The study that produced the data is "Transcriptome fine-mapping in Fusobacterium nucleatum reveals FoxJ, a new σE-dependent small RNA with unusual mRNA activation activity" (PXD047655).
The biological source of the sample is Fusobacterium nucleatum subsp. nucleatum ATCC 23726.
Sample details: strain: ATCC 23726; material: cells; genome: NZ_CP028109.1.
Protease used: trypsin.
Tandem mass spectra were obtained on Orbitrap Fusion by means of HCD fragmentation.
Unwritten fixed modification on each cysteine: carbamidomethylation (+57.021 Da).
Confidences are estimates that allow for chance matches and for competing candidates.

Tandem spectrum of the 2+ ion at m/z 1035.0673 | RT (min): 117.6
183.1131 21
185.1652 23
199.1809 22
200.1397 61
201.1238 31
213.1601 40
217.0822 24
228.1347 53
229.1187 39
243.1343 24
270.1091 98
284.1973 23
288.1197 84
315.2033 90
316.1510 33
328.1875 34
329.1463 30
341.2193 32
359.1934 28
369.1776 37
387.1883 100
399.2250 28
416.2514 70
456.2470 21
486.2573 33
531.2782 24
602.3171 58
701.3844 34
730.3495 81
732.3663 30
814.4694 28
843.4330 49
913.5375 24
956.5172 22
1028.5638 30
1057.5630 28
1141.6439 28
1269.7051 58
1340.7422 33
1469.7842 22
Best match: ASEVVLEAGALDVLVADTPAK via the M+1 peak
Match probability: 0.90
Could also be: -
Mods: none
Formula: C91H154N22O32
Precursor neutral mass: 2068.120 Da (M+1 peak)
Order not shown by the fragments: A1-E3, G9-A10, P19-K21
Fragment assignments:
ion	m/z
y3	315.20
y4	416.25
y5	531.28
y6	602.32
y7	701.38
y8	814.47
y9	913.54
y10	1028.56
y11	1141.64
y13	1269.71
y14	1340.74
y15	1469.78
b3	288.12
b4	387.19
b5	486.26
y2-H2O	200.14
y2-NH3	201.12
y4-NH3	399.23
b3-H2O	270.11
b4-H2O	369.18
a4	359.19
int VL-CO	185.17
int VL	213.16
int SE	217.08
int EV	229.12
int LE	243.13
int LVA	284.20
int SEV	316.15
int EVV	328.19
int EAGA	329.15